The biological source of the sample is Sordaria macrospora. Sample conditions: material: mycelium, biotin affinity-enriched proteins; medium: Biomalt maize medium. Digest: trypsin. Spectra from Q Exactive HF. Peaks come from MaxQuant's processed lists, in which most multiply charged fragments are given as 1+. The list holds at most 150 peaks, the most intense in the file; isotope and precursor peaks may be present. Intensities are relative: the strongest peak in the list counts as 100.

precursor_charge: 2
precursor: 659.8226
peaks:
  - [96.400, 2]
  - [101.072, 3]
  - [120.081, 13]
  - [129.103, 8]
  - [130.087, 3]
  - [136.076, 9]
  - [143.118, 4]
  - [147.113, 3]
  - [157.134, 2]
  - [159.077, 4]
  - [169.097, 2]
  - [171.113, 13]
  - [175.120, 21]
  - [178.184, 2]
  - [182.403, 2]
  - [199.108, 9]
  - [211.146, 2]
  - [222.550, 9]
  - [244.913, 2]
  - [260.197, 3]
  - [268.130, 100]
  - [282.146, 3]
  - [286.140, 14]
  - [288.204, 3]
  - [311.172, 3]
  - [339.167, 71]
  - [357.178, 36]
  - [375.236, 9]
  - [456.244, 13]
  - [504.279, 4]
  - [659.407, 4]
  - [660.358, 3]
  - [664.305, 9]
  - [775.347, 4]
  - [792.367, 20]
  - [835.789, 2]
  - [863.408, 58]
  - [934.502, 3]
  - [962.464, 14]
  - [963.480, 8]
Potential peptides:
1) [+27.9949]-GLSAVAQC[+57.0215]ESLR - 85%
Theoretical neutral mass: 1317.6347 Da
Error: -3.1 ppm
Backbone bonds with an ion: 10 of 11
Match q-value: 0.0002
Source protein: 40S ribosomal protein S3 (SMACR_01921, A0A8S8ZF38)
Species: Sordaria macrospora
Order taken from the database: G1-L2
Explained peaks:
y1	175.120
y2	288.204
y3	375.236
y4	504.279
y5	664.305
y6	792.367
y7	863.408
y8	962.464
b2	199.108
b3	286.140
b4	357.178
b5	456.244
y6-17	775.347
b3-18	268.130
b4-18	339.167
a2	171.113
int(SA)	159.077
immonium Q	101.072